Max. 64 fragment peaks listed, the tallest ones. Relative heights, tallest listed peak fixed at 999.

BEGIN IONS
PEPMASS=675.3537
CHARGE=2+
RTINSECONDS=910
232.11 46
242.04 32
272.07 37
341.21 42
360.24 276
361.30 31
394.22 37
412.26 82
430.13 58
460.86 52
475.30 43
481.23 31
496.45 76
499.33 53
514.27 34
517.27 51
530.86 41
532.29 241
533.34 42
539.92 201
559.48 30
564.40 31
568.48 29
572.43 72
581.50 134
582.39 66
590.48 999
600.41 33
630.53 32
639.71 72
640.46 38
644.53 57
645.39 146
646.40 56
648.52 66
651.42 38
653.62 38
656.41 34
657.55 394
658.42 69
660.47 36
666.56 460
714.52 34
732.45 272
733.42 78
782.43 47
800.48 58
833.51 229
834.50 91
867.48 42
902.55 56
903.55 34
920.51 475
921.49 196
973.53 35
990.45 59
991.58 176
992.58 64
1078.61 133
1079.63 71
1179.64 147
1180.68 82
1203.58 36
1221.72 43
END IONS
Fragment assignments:
360.24  y3+
475.30  y4+
532.29  y5+
645.39  y6+
732.45  y7+
833.51  y8+
920.51  y9+
460.86  y9++
991.58  y10+
496.45  y10++
1078.61  y11+
539.92  y11++
1179.64  y12+
590.48  y12++
272.07  b3+
430.13  b5+
517.27  b6+
990.45  b11+
1203.58  b13+
514.27  y5-H2O+
714.52  y7-H2O+
902.55  y9-H2O+
581.50  y12-H2O++
341.21  b4-H2O+
412.26  b5-H2O+
499.33  b6-H2O+
600.41  b7-H2O+
800.48  b9-H2O+
666.56  p-H2O++
361.30  y3+ isotope
533.34  y5+ isotope
646.40  y6+ isotope
733.42  y7+ isotope
834.50  y8+ isotope
921.49  y9+ isotope
992.58  y10+ isotope
1079.63  y11+ isotope
1180.68  y12+ isotope
Putative peptide: AVTSASTSLGDGRK (prob. 0.99)
Bond coverage: 11 of 13
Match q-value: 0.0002
Residues the ladder does not order: A1-V2, G12-R13

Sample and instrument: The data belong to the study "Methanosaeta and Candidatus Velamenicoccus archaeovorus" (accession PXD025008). Conditions of this sample: run type: fraction series; organism: Methanosaeta and Candidatus Velamenicoccus archaeovorus (enrichment culture); material: cells; medium: methanogenic medium with limonene as carbon source; extract: 10 000 S pellet (10kS cells); fraction: gel slice 02. The peptides result from digestion with trypsin. Acquired on LTQ Orbitrap Velos with CID. Fragment m/z values are accurate only to about 0.5.